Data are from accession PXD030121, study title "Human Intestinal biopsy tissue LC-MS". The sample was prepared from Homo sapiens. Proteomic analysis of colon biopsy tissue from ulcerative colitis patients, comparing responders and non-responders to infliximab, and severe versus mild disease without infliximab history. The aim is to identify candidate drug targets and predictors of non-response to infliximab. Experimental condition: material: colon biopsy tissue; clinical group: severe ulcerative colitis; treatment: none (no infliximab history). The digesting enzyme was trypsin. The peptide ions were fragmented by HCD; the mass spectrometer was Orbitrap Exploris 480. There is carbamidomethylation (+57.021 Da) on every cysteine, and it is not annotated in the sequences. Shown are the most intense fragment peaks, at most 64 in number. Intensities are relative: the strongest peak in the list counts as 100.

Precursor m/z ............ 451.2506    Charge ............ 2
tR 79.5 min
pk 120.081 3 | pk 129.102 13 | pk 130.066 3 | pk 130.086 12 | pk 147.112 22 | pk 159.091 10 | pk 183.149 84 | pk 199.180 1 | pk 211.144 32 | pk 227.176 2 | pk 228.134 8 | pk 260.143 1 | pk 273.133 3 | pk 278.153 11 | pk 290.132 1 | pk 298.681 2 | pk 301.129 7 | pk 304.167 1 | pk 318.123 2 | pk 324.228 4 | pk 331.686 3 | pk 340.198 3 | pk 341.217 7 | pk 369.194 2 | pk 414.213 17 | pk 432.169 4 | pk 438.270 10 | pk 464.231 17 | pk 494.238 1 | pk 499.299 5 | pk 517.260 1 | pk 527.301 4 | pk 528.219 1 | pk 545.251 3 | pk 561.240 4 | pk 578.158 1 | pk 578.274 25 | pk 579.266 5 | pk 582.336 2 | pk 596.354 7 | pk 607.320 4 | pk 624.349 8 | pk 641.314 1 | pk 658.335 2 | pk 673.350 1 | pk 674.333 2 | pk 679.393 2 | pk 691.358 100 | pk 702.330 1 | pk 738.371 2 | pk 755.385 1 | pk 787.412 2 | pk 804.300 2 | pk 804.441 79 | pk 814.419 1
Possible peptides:
* PLLNWMK (very strong, 99%)
Modified residues: none
Monoisotopic mass: 900.4891 Da
Cleavages seen: 6 of 6
From protein: Endoplasmin (HSP90B1, P14625)
Position in protein: 617-623
Taxon: Homo sapiens
Neutral mass: 900.487 Da
Termini: one end was not made by the enzyme
Residues the ladder does not order: none
Labelled peaks: y1-18 = 129.102, y1-17 = 130.086, y1 = 147.112, immonium W = 159.091, a2 = 183.149, internal-LL-28 = 199.180, b2 = 211.144, internal-LL = 227.176, internal-LN = 228.134, y2-18 = 260.143, internal-NW-28 = 273.133, y2 = 278.153, internal-NW = 301.129, b3 = 324.228, internal-LLN = 341.217, internal-LNW = 414.213, internal-NWM = 432.169, b4 = 438.270, y3 = 464.231, internal-LNWM = 545.251, y4 = 578.274, a5 = 596.354, b5-17 = 607.320, b5 = 624.349, y5-17 = 674.333, y5 = 691.358, b6 = 755.385, y6-17 = 787.412, y6 = 804.441